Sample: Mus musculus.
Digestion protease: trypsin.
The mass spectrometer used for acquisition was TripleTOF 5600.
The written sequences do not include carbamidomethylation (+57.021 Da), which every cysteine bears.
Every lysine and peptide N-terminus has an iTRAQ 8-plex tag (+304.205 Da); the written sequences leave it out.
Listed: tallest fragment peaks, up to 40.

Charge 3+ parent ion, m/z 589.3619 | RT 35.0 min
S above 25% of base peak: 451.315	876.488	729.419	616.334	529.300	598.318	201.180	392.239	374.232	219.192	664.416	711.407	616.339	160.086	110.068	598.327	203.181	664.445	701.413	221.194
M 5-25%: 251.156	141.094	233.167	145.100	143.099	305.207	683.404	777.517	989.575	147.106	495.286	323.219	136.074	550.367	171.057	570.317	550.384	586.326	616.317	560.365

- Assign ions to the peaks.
  451.315 y1 +K; 550.384 y2 +V; 777.517 y4 +IN; 392.239 b1 +S; 529.300 b2 +H; 616.334 b3 +S; 729.419 b4 +I; 876.488 b5 +F; 989.575 b6 +L; 495.286 b6^2+; 598.327 b3-H2O; 711.407 b4-H2O

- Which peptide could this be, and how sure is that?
  SHSIFLINVK, 99%

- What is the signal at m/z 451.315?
  At m/z 451.315: y1, corresponding to the last residue (K), charge 1+.

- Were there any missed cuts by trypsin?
  No missed cleavages.

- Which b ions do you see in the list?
  b1, b2, b3, b4, b5 and b6.